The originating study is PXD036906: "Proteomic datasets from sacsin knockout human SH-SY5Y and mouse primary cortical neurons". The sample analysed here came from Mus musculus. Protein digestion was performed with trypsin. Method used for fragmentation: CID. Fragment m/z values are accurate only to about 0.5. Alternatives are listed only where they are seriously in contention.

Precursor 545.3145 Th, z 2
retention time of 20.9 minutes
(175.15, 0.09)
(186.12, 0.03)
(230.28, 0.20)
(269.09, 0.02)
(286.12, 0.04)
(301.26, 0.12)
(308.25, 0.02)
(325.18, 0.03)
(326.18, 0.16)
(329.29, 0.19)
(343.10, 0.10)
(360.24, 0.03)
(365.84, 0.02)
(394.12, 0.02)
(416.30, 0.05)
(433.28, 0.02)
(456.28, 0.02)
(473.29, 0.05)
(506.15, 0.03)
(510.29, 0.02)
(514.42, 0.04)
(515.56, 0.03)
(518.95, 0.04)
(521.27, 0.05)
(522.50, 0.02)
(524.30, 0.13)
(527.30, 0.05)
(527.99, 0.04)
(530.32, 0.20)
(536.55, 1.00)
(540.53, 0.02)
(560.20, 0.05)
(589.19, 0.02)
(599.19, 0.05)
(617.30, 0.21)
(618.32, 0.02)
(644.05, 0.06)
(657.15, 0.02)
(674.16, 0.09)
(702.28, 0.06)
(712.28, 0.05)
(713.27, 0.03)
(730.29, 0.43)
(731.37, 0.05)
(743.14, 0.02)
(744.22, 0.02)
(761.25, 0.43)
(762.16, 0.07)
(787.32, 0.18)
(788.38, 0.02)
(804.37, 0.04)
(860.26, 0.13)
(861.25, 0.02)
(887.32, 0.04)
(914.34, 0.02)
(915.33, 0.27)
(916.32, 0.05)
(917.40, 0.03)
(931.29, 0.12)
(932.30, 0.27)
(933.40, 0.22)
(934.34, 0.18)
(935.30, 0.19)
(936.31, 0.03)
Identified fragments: {"y1": 175.15, "y3": 360.24, "y4": 473.29, "y5": 560.20, "y6": 674.16, "y7": 761.25, "b1": 329.29, "b2": 416.30, "b3": 530.32, "b4": 617.30, "b5": 730.29, "b6": 787.32, "b7": 915.33, "y2-NH3": 286.12, "y3-NH3": 343.10, "y7-NH3": 744.22, "b4-H2O": 599.19, "b5-H2O": 712.28, "a1": 301.26, "a4": 589.19, "a5": 702.28, "parent-H2O++": 536.55, "b4 M+1": 618.32, "b5 M+1": 731.37, "y7 M+1": 762.16, "b6 M+1": 788.38, "b7 M+1": 916.32}
Top hit: [TMT6plex]-VSNSLGQR
Confidence: 99%
Theoretical neutral mass: 1088.6141 Da | Precursor error: +0.3 ppm | Share of listed intensity explained: 62% | Backbone bonds with an ion: 7 of 7 | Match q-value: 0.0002 | Taxon: Mus musculus | Precursor neutral mass: 1088.614 Da | Order not shown by the fragments: none